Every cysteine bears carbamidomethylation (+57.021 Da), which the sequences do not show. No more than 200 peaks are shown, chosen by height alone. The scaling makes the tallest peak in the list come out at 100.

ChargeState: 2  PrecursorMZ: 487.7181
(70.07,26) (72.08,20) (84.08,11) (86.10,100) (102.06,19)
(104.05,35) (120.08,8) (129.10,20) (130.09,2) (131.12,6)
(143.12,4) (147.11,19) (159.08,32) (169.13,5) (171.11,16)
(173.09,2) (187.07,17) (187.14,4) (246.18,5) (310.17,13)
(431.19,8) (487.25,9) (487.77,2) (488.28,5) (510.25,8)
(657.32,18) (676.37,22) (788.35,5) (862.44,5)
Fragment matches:
147.11	y1 +K
310.17	y2 +Y
510.25	y4 +AE
657.32	y5 +F
187.07	b2 +DA
129.10	y1-H2O
130.09	y1-NH3
159.08	a2
84.08	imm K-NH3
102.06	imm E
104.05	imm M
120.08	imm F
First choice: DAMFAEYK
ID confidence: high
Chemical formula: C44H63N9O14S | Intensity explained: 46% | Cleavages seen: 5 of 7 | Species: Pseudomonas putida

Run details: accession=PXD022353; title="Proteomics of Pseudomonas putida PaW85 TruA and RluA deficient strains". The sample was prepared from Pseudomonas putida KT2440. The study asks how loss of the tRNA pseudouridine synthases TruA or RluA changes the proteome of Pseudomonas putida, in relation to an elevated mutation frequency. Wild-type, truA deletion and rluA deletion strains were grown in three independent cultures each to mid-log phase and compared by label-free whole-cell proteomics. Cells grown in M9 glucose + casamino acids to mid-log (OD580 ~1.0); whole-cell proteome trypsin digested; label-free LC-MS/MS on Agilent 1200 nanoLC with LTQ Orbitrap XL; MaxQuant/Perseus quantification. Sample details: strain: PaW85 (KT2440 isogenic); material: whole cells; genotype: wild type; medium: M9 glucose + casamino acids; time: mid-log phase. The digest was prepared with trypsin. MS instrument: LTQ Orbitrap XL.